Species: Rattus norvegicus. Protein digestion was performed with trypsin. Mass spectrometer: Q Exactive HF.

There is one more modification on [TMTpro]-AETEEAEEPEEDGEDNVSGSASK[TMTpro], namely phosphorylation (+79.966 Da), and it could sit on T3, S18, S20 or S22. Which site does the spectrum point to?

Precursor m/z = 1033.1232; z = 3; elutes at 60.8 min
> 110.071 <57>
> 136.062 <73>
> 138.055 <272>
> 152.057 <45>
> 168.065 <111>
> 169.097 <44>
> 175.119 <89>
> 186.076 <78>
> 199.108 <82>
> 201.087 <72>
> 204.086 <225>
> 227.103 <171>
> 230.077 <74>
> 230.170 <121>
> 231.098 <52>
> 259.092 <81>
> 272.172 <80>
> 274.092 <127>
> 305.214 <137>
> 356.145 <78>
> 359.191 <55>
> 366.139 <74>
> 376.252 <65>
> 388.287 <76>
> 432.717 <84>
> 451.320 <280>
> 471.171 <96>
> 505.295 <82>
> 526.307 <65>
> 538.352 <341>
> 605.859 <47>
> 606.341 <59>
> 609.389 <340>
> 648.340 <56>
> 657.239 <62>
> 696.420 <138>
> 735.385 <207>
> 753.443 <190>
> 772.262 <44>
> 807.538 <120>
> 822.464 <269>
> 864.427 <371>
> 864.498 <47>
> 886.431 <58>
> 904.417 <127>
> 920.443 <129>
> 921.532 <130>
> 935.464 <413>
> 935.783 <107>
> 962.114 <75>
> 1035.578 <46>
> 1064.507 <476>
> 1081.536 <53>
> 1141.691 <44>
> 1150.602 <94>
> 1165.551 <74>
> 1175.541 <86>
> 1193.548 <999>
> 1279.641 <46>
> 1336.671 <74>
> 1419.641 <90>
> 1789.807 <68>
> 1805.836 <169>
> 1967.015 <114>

Site: S18. Peptide: [TMTpro]-AETEEAEEPEEDGEDNVS[Phospho]GSASK[TMTpro]. y4 at 696.420 and y5 at 753.443: consistent with S18, not with S20. The modification must be on S18, not on S22, to fit y2 at 538.352, y3 at 609.389 and y5 at 753.443. b6 at 935.464, b7 at 1064.507 and b8 at 1193.548 can be matched with the modification on S18, but not with it on T3.

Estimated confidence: near certain
Assignments:
mz,ion
451.320,y1
538.352,y2
609.389,y3
696.420,y4
753.443,y5
920.443,y6
376.252,b1
505.295,b2
606.341,b3
735.385,b4
864.427,b5
935.464,b6
1064.507,b7
1193.548,b8
1419.641,b10
822.464,y6-H3PO4
921.532,y7-H3PO4
1035.578,y8-H3PO4
1150.602,y9-H3PO4
1279.641,y10-H3PO4
1336.671,y11-H3PO4
1175.541,b8-H2O
1165.551,a8
199.108,int EP-CO
201.087,int EA
227.103,int EP
230.077,int DN
231.098,int ET
259.092,int EE
356.145,int EEP
471.171,int PEED
657.239,int PEEDGE
305.214,cleaved tag